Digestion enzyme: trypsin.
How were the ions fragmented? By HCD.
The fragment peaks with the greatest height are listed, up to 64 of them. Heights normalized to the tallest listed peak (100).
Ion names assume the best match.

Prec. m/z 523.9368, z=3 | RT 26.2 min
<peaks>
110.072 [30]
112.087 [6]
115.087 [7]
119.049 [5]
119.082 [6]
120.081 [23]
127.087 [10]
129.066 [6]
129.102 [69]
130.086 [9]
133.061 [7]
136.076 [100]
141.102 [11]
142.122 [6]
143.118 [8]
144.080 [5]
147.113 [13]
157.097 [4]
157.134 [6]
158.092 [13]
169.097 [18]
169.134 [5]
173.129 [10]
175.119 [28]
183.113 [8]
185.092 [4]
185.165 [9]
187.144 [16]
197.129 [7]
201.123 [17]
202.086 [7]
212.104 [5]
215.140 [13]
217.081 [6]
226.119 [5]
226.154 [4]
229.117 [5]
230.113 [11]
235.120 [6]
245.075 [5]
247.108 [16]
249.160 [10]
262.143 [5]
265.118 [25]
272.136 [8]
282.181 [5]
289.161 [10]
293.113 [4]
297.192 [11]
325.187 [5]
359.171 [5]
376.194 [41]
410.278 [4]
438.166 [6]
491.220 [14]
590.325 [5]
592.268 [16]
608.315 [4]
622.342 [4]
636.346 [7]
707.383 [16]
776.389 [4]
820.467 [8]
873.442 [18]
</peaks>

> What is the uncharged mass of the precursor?
The value is 1568.789 Da, the product of (m/z − 1.00728) and 3.

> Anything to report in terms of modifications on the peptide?
The answer is no.

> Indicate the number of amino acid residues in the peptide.
Peptide length = 14 residues.

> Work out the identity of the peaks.
112.087 imm R-NH3, 136.076 imm Y, 158.092 y1-NH3, 175.119 y1, 265.118 a2, 272.136 y3-NH3, 282.181 int. PAI, 289.161 y3, 293.113 b2, 297.192 int. KPA, 359.171 y4-NH3, 376.194 y4, 410.278 int. IKPA, 438.166 b3-H2O, 491.220 y5, 592.268 y6, 776.389 y8, 873.442 y9

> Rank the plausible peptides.
EYYIKPAITDSGGR
Match probability: 0.99